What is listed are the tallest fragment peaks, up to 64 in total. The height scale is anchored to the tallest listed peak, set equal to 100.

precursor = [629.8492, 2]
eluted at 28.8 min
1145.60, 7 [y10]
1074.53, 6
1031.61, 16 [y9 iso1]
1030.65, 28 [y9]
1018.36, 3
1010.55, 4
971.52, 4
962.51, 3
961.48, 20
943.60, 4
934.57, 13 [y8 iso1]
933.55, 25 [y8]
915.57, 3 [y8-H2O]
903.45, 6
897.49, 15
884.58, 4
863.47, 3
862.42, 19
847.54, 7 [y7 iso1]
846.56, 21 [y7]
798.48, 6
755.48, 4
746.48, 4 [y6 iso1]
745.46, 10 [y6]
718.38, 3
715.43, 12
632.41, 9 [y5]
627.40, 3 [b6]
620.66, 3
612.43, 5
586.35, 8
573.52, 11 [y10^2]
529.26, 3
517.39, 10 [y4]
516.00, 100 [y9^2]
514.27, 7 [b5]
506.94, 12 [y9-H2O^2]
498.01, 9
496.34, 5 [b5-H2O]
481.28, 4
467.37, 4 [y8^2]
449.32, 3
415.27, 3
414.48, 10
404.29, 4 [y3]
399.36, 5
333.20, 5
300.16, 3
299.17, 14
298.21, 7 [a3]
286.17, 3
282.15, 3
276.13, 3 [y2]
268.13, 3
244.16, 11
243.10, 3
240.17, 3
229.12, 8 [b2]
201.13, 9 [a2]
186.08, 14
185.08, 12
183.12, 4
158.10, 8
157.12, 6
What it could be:
* IDPSTLDLKEK (very strong)
Elemental formula: C55H95N13O20 | Calculated monoisotopic mass: 1257.6816 Da | Precursor mass error: +1.8 ppm | Intensity explained: 56% | Bond coverage: 9 of 10 | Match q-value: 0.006 | Order not fixed by the main ion series: E10-K11

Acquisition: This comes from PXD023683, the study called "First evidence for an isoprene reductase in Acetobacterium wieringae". Proteolytic enzyme: trypsin. Precursors were fragmented using HCD; instrument: Orbitrap Fusion Lumos. Expect fragment mass errors of up to 0.5 m/z.